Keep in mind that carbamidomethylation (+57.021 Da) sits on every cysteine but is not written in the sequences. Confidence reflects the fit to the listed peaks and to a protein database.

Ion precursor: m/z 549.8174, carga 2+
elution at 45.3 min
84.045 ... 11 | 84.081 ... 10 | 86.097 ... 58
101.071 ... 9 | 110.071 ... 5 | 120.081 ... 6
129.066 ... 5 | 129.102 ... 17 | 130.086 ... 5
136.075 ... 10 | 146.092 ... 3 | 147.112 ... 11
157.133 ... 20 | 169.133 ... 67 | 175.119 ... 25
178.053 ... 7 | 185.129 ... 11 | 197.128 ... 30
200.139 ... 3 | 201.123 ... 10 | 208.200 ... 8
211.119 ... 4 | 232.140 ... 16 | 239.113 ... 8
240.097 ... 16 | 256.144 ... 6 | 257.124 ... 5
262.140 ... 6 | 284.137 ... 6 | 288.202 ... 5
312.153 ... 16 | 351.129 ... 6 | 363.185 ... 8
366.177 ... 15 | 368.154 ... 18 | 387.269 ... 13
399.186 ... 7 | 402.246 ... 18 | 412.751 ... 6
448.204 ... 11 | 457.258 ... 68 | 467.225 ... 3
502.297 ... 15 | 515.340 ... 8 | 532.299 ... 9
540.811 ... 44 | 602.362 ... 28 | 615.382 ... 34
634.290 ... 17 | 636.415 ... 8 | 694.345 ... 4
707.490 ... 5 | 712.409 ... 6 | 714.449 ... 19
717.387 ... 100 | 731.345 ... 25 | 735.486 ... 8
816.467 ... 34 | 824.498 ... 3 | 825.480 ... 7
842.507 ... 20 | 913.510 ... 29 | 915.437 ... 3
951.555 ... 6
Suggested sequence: QQQVLDVIR
Confidence: very strong
Modifications: none; Molecular formula: C47H83N15O15; Calculated mass: 1097.6193 Da; Bond coverage: 7 of 8; Precursor neutral mass: 1097.620 Da; Residues whose order the peaks leave open: none
Ions assigned:
84.045 ... 11 imm(Q-NH3) | 84.081 ... 10 ? | 86.097 ... 58 imm(L/I)
101.071 ... 9 a1 | 110.071 ... 5 ? | 120.081 ... 6 ?
129.066 ... 5 ? | 129.102 ... 17 ? | 130.086 ... 5 ?
136.075 ... 10 ? | 146.092 ... 3 ? | 147.112 ... 11 ?
157.133 ... 20 ? | 169.133 ... 67 ? | 175.119 ... 25 y1
178.053 ... 7 ? | 185.129 ... 11 ? | 197.128 ... 30 ?
200.139 ... 3 ? | 201.123 ... 10 ? | 208.200 ... 8 ?
211.119 ... 4 ? | 232.140 ... 16 ? | 239.113 ... 8 b2-H2O
240.097 ... 16 b2-NH3 | 256.144 ... 6 ? | 257.124 ... 5 b2
262.140 ... 6 ? | 284.137 ... 6 ? | 288.202 ... 5 y2
312.153 ... 16 ? | 351.129 ... 6 ? | 363.185 ... 8 ?
366.177 ... 15 ? | 368.154 ... 18 b3-NH3 | 387.269 ... 13 y3
399.186 ... 7 ? | 402.246 ... 18 ? | 412.751 ... 6 y7-H2O 2+
448.204 ... 11 ? | 457.258 ... 68 ? | 467.225 ... 3 b4-NH3
502.297 ... 15 y4 | 515.340 ... 8 ? | 532.299 ... 9 ?
540.811 ... 44 p-H2O 2+ | 602.362 ... 28 ? | 615.382 ... 34 y5
634.290 ... 17 ? | 636.415 ... 8 ? | 694.345 ... 4 b6-H2O
707.490 ... 5 ? | 712.409 ... 6 ? | 714.449 ... 19 y6
717.387 ... 100 ? | 731.345 ... 25 ? | 735.486 ... 8 ?
816.467 ... 34 ? | 824.498 ... 3 y7-H2O | 825.480 ... 7 y7-NH3
842.507 ... 20 y7 | 913.510 ... 29 ? | 915.437 ... 3 ?
951.555 ... 6 ?
Another precursor seems to contribute: LAPVDSLGAVR (2+), giving b2 185.13, y4 402.25, y6 602.36, y7 717.39, y9 913.51

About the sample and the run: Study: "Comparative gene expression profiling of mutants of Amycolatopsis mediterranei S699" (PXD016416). Sample species: Amycolatopsis mediterranei S699. The peptides result from digestion with trypsin. MS instrument: Q Exactive.